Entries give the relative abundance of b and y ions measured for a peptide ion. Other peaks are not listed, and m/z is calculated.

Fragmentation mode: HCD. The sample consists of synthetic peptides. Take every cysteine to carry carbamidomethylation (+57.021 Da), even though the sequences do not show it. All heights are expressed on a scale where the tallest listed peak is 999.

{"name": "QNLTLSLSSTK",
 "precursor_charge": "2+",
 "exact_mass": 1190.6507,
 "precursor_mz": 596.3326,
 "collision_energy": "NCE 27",
 "msms": {"147.1128": [111, "y1"], "243.1088": [311, "b2"], "248.1605": [67, "y2"], "335.1925": [111, "y3"], "356.1928": [155, "b3"], "418.7398": [22, "y8^2"], "457.2405": [44, "b4"], "475.2819": [44, "y9^2"], "535.3086": [289, "y5"], "622.3406": [999, "y6"], "735.4247": [688, "y7"], "836.4724": [777, "y8"], "949.5565": [377, "y9"], "1063.5994": [89, "y10"]}}

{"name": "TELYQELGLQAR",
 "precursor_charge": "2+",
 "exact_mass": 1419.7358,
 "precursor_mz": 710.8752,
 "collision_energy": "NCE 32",
 "msms": {"175.1190": [70, "y1"], "231.0975": [999, "b2"], "246.1561": [80, "y2"], "344.1816": [390, "b3"], "374.2146": [130, "y3"], "457.7563": [20, "y8^2"], "487.2987": [80, "y4"], "507.2449": [40, "b4"], "539.2880": [10, "y9^2"], "544.3202": [509, "y5"], "635.3035": [10, "b5"], "657.4042": [370, "y6"], "764.3461": [20, "b6"], "786.4468": [470, "y7"], "914.5054": [549, "y8"], "1077.5687": [450, "y9"], "1190.6528": [170, "y10"]}}

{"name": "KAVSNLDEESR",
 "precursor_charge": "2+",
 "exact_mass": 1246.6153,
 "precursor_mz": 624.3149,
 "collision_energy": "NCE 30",
 "msms": {"175.1190": [70, "y1"], "200.1394": [170, "b2"], "262.1510": [350, "y2"], "299.2078": [240, "b3"], "386.2398": [80, "b4"], "391.1936": [100, "y3"], "500.2827": [30, "b5"], "520.2361": [290, "y4"], "524.7489": [20, "y9^2"], "560.2675": [20, "y10^2"], "613.3668": [40, "b6"], "635.2631": [310, "y5"], "728.3937": [120, "b7"], "748.3472": [240, "y6"], "857.4363": [30, "b8"], "862.3901": [260, "y7"], "949.4221": [999, "y8"], "986.4789": [150, "b9"], "1048.4906": [779, "y9"], "1119.5277": [739, "y10"]}}

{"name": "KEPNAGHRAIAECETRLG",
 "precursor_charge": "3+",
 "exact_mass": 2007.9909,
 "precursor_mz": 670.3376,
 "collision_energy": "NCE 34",
 "msms": {"258.1448": [50, "b2"], "446.2722": [90, "y4"], "575.3148": [20, "y5"], "638.3273": [30, "y11^2"], "706.8568": [30, "y12^2"], "735.3676": [120, "y13^2"], "770.8861": [110, "y14^2"], "782.3702": [30, "b14^2"], "827.9075": [160, "y15^2"], "864.3880": [20, "y7"], "876.4339": [999, "y16^2"], "935.4251": [40, "y8"], "940.9552": [170, "y17^2"], "1048.5092": [20, "y9"], "1119.5463": [20, "y10"]}}

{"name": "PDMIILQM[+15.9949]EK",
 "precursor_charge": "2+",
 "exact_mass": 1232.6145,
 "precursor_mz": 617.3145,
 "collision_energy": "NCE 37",
 "msms": {"147.1128": [100, "y1"], "213.0870": [999, "b2"], "276.1554": [50, "y2"], "344.1275": [609, "b3"], "423.1908": [220, "y3"], "457.2115": [140, "b4"], "551.2494": [70, "y4"], "570.2956": [40, "b5"], "664.3334": [250, "y5"], "777.4175": [190, "y6"], "890.5016": [80, "y7"], "1021.5421": [40, "y8"], "1136.5690": [50, "y9"]}}

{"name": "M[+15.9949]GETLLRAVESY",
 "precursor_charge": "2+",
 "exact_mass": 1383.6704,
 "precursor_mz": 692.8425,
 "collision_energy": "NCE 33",
 "msms": {"182.0812": [999, "y1"], "205.0641": [480, "b2"], "269.1132": [619, "y2"], "334.1067": [440, "b3"], "435.1544": [110, "b4"], "444.7340": [170, "b8^2"], "494.2682": [80, "b9^2"], "558.7896": [180, "b10^2"], "724.3624": [350, "y6"], "817.4236": [110, "b7"], "837.4465": [480, "y7"], "888.4608": [240, "b8"], "950.5306": [290, "y8"], "987.5292": [410, "b9"], "1051.5782": [789, "y9"], "1116.5718": [180, "b10"], "1180.6208": [130, "y10"], "1237.6423": [190, "y11"]}}

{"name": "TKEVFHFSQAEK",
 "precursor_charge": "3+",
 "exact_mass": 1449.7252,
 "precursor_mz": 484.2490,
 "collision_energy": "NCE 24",
 "msms": {"147.1128": [111, "y1"], "230.1499": [166, "b2"], "371.6978": [166, "b6^2"], "423.7089": [111, "y7^2"], "445.2320": [55, "b7^2"], "497.2431": [166, "y8^2"], "546.7773": [111, "y9^2"], "562.2831": [166, "y5"], "611.2986": [999, "y10^2"], "652.8171": [55, "b11^2"], "675.3461": [111, "y11^2"], "709.3515": [166, "y6"]}}

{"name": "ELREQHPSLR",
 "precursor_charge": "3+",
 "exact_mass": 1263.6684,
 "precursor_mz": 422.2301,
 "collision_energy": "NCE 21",
 "msms": {"175.1190": [21, "y1"], "236.6475": [701, "y4^2"], "305.1770": [64, "y5^2"], "369.2063": [128, "y6^2"], "375.2350": [64, "y3"], "397.2012": [701, "b6^2"], "472.2878": [999, "y4"], "511.7781": [42, "y8^2"], "528.2776": [170, "b4"], "656.3362": [170, "b5"], "793.3951": [213, "b6"]}}